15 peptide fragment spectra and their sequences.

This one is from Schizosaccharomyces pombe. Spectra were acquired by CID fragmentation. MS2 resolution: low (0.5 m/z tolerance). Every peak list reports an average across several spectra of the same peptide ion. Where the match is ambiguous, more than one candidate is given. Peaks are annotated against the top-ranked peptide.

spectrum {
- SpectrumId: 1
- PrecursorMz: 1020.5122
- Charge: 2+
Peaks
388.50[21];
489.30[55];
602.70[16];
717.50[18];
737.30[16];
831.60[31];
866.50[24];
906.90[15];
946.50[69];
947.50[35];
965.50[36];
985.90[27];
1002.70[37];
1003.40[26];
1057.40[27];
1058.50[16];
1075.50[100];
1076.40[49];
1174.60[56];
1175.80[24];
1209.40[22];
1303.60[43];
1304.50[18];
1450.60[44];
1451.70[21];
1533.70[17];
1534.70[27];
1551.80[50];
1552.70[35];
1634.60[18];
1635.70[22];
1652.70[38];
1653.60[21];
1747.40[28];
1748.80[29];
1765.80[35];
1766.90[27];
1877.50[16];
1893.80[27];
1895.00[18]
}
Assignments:
- 388.50: y3
- 489.30: y4
- 717.50: y6
- 737.30: b6
- 831.60: y7
- 866.50: b7
- 946.50: y8
- 947.50: y8+i
- 965.50: b8
- 1057.40: y9-H2O
- 1058.50: y9-H2O+i
- 1075.50: y9
- 1076.40: y9+i
- 1174.60: y10
- 1209.40: b10
- 1303.60: y11
- 1304.50: y11+i
- 1450.60: y12
- 1451.70: y12+i
- 1533.70: b13-H2O
- 1534.70: b13-NH3
- 1551.80: b13
- 1552.70: b13+i
- 1634.60: b14-H2O
- 1635.70: b14-NH3
- 1652.70: b14
- 1653.60: b14+i
- 1748.80: b15-NH3
- 1765.80: b15
- 1766.90: b15+i
- 1893.80: b16
- 1895.00: b16+i
Best hit: LIESFFEVEDNDLTIQK
How sure: 0.99
Modifications: none; Order not fixed by the main ion series: L1-F5, D12-L13

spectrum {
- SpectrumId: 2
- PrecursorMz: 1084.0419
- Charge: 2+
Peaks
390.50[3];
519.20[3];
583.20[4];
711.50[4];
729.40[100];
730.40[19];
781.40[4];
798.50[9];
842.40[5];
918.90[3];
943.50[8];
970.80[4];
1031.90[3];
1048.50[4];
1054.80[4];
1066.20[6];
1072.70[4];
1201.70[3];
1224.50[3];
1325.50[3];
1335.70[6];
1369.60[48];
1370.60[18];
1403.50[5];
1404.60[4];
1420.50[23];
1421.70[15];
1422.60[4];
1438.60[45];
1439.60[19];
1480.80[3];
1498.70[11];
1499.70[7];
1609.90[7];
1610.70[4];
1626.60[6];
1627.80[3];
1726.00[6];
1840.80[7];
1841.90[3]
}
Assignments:
- 519.20: y4
- 711.50: y6-H2O
- 729.40: y6
- 730.40: y6+i
- 781.40: b7-NH3
- 798.50: b7
- 842.40: y7
- 943.50: y8
- 1072.70: y9
- 1201.70: y10
- 1224.50: b11
- 1325.50: b12
- 1369.60: y12
- 1370.60: y12+i
- 1420.50: b13-H2O
- 1438.60: b13
- 1439.60: b13+i
- 1480.80: y13-H2O
- 1498.70: y13
- 1499.70: y13+i
- 1609.90: y14-NH3
- 1626.60: y14
- 1726.00: y15
- 1840.80: y16
- 1841.90: y16+i
Best hit: NLVDVQEPAEETIPLEQDK
How sure: 0.99
Modifications: none; Order not fixed by the main ion series: N1-V3, P8-A9, P14-L15, E16-K19

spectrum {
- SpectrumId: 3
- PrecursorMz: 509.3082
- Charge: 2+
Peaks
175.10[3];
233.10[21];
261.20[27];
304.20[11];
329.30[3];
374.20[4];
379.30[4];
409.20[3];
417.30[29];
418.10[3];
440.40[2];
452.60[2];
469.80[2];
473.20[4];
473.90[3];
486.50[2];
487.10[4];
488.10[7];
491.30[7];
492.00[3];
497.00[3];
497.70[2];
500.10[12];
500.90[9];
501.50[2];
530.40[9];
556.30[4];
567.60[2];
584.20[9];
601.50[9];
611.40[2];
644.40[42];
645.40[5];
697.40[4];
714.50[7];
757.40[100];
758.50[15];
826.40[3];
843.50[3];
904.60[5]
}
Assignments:
- 175.10: y1
- 233.10: a2
- 261.20: b2
- 304.20: y2
- 374.20: b3
- 379.30: y6²⁺
- 417.30: y3
- 418.10: y3+i
- 500.10: prec-H2O²⁺
- 530.40: y4
- 601.50: b5
- 644.40: y5
- 645.40: y5+i
- 697.40: b6-NH3
- 714.50: b6
- 757.40: y6
- 758.50: y6+i
- 843.50: b7
- 904.60: y7
Best hit: LFINILER
How sure: 0.99
Modifications: none; Order not fixed by the main ion series: none

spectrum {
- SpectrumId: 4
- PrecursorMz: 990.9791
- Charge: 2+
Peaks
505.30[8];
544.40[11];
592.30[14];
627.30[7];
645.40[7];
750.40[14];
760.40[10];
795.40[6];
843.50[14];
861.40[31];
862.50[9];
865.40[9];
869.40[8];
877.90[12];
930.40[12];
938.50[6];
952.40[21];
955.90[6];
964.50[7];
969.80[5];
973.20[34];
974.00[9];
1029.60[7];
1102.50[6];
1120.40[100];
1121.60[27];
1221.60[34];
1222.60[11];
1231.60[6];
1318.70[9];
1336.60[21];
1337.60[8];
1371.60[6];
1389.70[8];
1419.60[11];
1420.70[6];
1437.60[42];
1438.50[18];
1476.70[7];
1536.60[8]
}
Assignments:
- 505.30: y4
- 544.40: b5
- 592.30: y5
- 627.30: b6-H2O
- 645.40: b6
- 750.40: y7
- 760.40: b7
- 795.40: y16-H2O²⁺
- 843.50: b8-H2O
- 861.40: b8
- 862.50: b8+i
- 865.40: y8
- 877.90: y17²⁺
- 952.40: y9
- 1029.60: b10
- 1102.50: y11-H2O
- 1120.40: y11
- 1121.60: y11+i
- 1221.60: y12
- 1222.60: y12+i
- 1231.60: b12
- 1318.70: b13
- 1336.60: y13
- 1337.60: y13+i
- 1371.60: b14-H2O
- 1389.70: b14
- 1419.60: y14-H2O
- 1437.60: y14
- 1438.50: y14+i
- 1476.70: b15
- 1536.60: y15
Best hit: LLFAVTDTPASDSASSQDR
How sure: 0.99
Modifications: none; Order not fixed by the main ion series: F3-A4, P9-A10, S16-R19

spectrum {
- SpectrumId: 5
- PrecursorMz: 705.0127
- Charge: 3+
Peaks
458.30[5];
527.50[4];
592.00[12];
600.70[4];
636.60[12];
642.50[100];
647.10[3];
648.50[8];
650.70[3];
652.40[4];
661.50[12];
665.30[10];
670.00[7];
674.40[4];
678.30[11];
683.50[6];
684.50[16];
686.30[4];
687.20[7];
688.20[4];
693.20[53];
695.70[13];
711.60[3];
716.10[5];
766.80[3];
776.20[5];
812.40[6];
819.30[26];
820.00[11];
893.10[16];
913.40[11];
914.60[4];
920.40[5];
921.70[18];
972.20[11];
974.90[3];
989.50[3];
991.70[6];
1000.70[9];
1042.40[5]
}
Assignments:
- 592.00: b11-H2O²⁺
- 600.70: b11²⁺
- 642.50: b12-H2O²⁺ or y16-H2O³⁺
- 648.50: y16³⁺
- 665.30: y5
- 711.60: y11²⁺
- 812.40: y6
- 819.30: y13²⁺
- 893.10: y14²⁺
- 913.40: y7
- 914.60: y7+i
- 921.70: y15²⁺
- 972.20: y16²⁺
- 1000.70: y17²⁺
- 1042.40: y8
Best hit: LGTGFSEEHLETFYNQLK
How sure: 0.99
Modifications: none; Order not fixed by the main ion series: S6-E7, E8-L10, Y14-K18

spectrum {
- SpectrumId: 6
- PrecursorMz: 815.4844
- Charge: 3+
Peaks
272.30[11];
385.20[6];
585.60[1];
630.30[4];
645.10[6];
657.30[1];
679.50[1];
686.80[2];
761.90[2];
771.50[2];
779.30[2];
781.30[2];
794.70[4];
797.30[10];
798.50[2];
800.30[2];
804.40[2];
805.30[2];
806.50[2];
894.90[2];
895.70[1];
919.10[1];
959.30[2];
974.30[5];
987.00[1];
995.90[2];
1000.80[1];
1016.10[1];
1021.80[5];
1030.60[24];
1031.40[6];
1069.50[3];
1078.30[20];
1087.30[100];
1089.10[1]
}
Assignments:
- 272.30: y2 or y5²⁺
- 385.20: y3
- 804.40: y7
- 974.30: y9
- 1030.60: b20²⁺
- 1069.50: y10-H2O
- 1078.30: b21-H2O²⁺
- 1087.30: b21²⁺
Best hit: INLVSPSHIGLLILGIFNASIPR
How sure: 0.90
Modifications: none; Order not fixed by the main ion series: I1-L14, G15-I16, F17-S20, P22-R23

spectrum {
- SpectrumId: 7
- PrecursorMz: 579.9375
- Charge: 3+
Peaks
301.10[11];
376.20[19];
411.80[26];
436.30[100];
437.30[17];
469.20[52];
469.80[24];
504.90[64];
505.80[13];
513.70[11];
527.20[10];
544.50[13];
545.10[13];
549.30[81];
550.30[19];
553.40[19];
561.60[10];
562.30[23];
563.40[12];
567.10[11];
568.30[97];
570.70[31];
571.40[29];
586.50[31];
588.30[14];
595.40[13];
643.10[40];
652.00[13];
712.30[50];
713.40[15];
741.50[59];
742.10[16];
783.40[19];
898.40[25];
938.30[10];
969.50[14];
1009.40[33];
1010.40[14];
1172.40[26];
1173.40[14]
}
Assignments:
- 411.80: b7-H2O²⁺
- 436.30: y3
- 437.30: y3+i
- 469.20: b4
- 504.90: b9-H2O²⁺
- 513.70: b9²⁺
- 549.30: y4
- 550.30: y4+i
- 567.10: y9²⁺
- 588.30: b5-H2O
- 595.40: b10²⁺
- 652.00: b11²⁺
- 712.30: y5
- 713.40: y5+i
- 741.50: y12²⁺
- 783.40: y6
- 898.40: y7
- 969.50: y8
Best hit: QQPDHYADAYIFNR
How sure: 0.99
Modifications: none; Order not fixed by the main ion series: P3-D4, F12-R14

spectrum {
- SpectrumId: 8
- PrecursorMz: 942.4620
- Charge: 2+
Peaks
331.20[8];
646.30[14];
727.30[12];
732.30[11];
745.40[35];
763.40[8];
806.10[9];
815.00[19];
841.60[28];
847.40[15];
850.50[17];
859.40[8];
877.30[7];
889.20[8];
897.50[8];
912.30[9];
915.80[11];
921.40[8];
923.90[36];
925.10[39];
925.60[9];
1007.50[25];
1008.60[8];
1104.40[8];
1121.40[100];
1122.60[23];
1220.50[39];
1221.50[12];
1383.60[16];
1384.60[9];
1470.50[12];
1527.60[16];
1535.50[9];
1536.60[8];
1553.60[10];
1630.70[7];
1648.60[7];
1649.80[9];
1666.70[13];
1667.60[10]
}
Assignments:
- 331.20: y3
- 646.30: b7-H2O
- 732.30: y7
- 745.40: b8-H2O
- 763.40: b8
- 815.00: y15²⁺
- 847.40: y8
- 850.50: y16²⁺
- 859.40: b9-H2O
- 877.30: b9
- 1007.50: y9
- 1008.60: y9+i
- 1104.40: y10-NH3
- 1121.40: y10
- 1122.60: y10+i
- 1220.50: y11
- 1221.50: y11+i
- 1383.60: y12
- 1384.60: y12+i
- 1470.50: y13
- 1527.60: y14
- 1535.50: b15-H2O
- 1553.60: b15
- 1648.60: b16-H2O
- 1666.70: b16
- 1667.60: b16+i
Best hit: LAATGSYVNC(cam)DTNSVIAK
How sure: 0.99
Modifications: carbamidomethylation on C10; Order not fixed by the main ion series: L1-A2, T12-V15, A17-K18

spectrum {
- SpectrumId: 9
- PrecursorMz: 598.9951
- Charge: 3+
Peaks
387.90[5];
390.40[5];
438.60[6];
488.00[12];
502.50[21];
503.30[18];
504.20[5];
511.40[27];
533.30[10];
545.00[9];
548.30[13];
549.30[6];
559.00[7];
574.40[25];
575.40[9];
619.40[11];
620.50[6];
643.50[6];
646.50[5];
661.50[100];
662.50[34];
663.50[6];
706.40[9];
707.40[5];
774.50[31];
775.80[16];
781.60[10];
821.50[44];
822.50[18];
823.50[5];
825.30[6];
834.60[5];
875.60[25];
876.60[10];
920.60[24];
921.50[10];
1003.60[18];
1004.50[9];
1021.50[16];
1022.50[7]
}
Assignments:
- 387.90: y7²⁺
- 390.40: y3
- 438.60: y8²⁺
- 488.00: y9²⁺
- 502.50: b9-H2O²⁺
- 511.40: b9²⁺
- 548.30: b4
- 549.30: b4+i
- 559.00: b10-H2O²⁺
- 574.40: y5
- 575.40: y5+i
- 619.40: b5
- 620.50: b5+i
- 643.50: y6-H2O
- 661.50: y6
- 662.50: y6+i
- 706.40: b6
- 707.40: b6+i
- 774.50: y7
- 781.60: b14²⁺
- 821.50: b7
- 822.50: b7+i
- 875.60: y8
- 876.60: y8+i
- 920.60: b8
- 921.50: b8+i
- 1021.50: b9
- 1022.50: b9+i
Best hit: RDIYASDVTISAIRSK
How sure: 0.99
Modifications: none; Order not fixed by the main ion series: R1-Y4, A12-I13, S15-K16

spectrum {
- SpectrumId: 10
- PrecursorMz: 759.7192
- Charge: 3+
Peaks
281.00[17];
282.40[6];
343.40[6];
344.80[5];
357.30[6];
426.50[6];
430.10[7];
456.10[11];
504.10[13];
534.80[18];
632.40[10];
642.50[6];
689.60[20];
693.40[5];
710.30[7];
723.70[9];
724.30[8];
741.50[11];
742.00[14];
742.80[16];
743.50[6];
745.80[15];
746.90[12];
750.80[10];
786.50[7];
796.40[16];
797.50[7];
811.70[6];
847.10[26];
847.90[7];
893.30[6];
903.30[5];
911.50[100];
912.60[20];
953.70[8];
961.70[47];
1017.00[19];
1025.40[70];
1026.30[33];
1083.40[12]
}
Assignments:
- 357.30: b3
- 456.10: b4
- 689.60: y12²⁺
- 745.80: y13²⁺
- 786.50: y7-NH3
- 796.40: y14²⁺
- 847.10: y15²⁺
- 911.50: y16²⁺
- 953.70: b17²⁺
- 1025.40: y18²⁺
Best hit: INEVETTIDGC(cam)EILFGNKPK
How sure: 0.90
Modifications: carbamidomethylation on C11; Order not fixed by the main ion series: I1-N2, D9-N17, K18-K20

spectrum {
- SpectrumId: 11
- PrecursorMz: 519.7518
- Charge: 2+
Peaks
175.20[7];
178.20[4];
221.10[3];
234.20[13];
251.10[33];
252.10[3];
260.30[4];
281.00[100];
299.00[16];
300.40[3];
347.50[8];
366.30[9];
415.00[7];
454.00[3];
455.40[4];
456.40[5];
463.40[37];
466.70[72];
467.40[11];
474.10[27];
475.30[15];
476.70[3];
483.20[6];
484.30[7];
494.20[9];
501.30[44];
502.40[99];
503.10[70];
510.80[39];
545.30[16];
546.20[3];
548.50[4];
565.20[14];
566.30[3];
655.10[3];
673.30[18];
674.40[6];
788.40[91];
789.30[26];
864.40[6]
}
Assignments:
- 175.20: y1
- 251.10: b2
- 366.30: b3
- 463.40: y8²⁺
- 474.10: y4
- 494.20: b4
- 510.80: prec-H2O²⁺
- 545.30: y5
- 546.20: y5+i
- 565.20: b5
- 566.30: b5+i
- 673.30: y6
- 674.40: y6+i
- 788.40: y7
- 789.30: y7+i
- 864.40: b8
Best hit: LHDQAPSDR
How sure: 0.99
Modifications: none; Order not fixed by the main ion series: P6-D8

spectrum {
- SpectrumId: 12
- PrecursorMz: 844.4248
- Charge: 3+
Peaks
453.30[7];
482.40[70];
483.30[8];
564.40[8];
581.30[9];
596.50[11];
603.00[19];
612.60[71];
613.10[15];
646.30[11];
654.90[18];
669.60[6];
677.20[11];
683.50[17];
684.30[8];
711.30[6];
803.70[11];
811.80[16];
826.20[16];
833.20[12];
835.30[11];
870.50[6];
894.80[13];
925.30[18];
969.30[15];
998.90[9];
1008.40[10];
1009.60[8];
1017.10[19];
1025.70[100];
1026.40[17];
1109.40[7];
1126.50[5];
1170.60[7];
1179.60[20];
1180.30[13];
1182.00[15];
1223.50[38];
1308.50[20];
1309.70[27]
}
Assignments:
- 482.40: y4
- 483.30: y4+i
- 581.30: b6
- 596.50: y5
- 612.60: y11²⁺
- 654.90: b13²⁺
- 677.20: y12²⁺
- 683.50: y6
- 925.30: b18²⁺ or y8
- 1025.70: b20²⁺
- 1126.50: y10
- 1179.60: b12
- 1223.50: y11
- 1308.50: b13
Best hit: KPGQVAPQSTNAEPSNNQSNPPLR
How sure: 0.90
Modifications: none; Order not fixed by the main ion series: K1-A6, P7-A12, S15-Q18, P21-R24

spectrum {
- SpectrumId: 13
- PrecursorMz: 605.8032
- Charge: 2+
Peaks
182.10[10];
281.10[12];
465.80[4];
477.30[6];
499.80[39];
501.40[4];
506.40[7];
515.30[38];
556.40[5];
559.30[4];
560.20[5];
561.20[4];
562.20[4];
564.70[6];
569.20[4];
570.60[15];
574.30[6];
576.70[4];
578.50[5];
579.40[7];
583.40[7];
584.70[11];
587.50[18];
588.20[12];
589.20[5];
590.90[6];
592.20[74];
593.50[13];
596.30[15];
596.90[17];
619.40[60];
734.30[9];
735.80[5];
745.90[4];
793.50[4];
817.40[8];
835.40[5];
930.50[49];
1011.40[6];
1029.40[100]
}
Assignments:
- 182.10: y1
- 281.10: y2
- 477.30: b4
- 574.30: b5-H2O
- 592.20: b5
- 596.90: prec-H2O²⁺
- 619.40: y5
- 734.30: y6
- 817.40: b7
- 835.40: y7
- 930.50: b8
- 1029.40: b9
Best hit: LDFTDPQIVY
How sure: 0.99
Modifications: none; Order not fixed by the main ion series: L1-F3, P6-Q7

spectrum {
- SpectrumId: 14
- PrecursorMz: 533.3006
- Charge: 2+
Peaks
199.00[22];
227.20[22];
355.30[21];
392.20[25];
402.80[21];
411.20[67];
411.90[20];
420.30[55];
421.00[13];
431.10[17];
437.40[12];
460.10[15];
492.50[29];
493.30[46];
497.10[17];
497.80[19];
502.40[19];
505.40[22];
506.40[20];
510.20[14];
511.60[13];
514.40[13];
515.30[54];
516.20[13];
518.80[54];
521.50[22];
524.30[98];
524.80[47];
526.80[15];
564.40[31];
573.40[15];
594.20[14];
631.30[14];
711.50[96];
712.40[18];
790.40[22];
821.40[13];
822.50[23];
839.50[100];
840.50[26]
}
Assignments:
- 227.20: b2
- 355.30: b3
- 392.20: y4
- 420.30: y8²⁺
- 493.30: y5
- 502.40: b4
- 524.30: prec-H2O²⁺
- 564.40: y6
- 573.40: b5
- 711.50: y7
- 712.40: y7+i
- 822.50: y8-NH3
- 839.50: y8
- 840.50: y8+i
Best hit: LLQFATGTSK
How sure: 0.99
Modifications: none; Order not fixed by the main ion series: G7-K10

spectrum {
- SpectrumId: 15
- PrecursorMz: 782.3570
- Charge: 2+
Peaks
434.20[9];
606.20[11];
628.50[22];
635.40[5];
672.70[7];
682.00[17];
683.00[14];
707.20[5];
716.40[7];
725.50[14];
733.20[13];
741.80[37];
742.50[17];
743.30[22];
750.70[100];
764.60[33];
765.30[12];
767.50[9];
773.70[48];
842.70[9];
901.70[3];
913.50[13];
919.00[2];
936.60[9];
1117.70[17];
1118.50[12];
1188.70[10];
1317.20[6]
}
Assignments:
- 434.20: y4
- 628.50: y6
- 682.00: y14²⁺
- 716.40: y15-H2O²⁺
- 725.50: y7-H2O or y15²⁺
- 743.30: y7
- 773.70: prec-H2O²⁺
- 842.70: y8
- 913.50: y9
- 936.60: b10
- 1117.70: y11
- 1118.50: y11+i
- 1188.70: y12
Best hit: NSSSAGM(ox)AVDGHSVTK
How sure: 0.99
Modifications: oxidation on M7; Order not fixed by the main ion series: N1-S2, G6-M7, G11-H12, S13-K16